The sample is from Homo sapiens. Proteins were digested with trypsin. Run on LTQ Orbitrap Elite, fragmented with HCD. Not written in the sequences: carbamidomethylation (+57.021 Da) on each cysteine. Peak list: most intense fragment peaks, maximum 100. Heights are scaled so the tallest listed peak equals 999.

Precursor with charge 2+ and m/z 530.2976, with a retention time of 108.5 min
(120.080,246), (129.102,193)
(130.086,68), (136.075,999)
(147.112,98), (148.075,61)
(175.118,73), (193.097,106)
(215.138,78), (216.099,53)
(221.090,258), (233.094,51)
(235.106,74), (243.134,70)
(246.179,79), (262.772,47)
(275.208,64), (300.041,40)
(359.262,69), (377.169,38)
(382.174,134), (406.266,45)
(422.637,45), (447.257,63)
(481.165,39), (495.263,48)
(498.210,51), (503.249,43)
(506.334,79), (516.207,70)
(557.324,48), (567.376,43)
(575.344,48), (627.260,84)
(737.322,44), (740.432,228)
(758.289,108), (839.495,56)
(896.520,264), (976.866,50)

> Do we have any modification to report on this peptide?
No, none.

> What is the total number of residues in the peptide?
Length: 9 residues.

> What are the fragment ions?
120.080,Imm-F
129.102,y1-H2O
130.086,y1-NH3
136.075,Imm-Y
147.112,y1
193.097,a2
221.090,b2
235.106,int SF
246.179,y2
359.262,y3
382.174,int SFF
506.334,y4
740.432,y6
839.495,y7
896.520,y8

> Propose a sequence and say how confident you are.
* YGVSFFLVK - very strong, 99%

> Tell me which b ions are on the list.
b2.

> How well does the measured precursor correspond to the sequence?
Calculated m/z: 530.2973; error: +0.5 ppm.

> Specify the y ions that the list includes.
y1, y2, y3, y4, y6, y7 and y8.

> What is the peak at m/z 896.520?
The peak at m/z 896.520 belongs to y8, i.e. the last 8 residues (GVSFFLVK), charge 1+.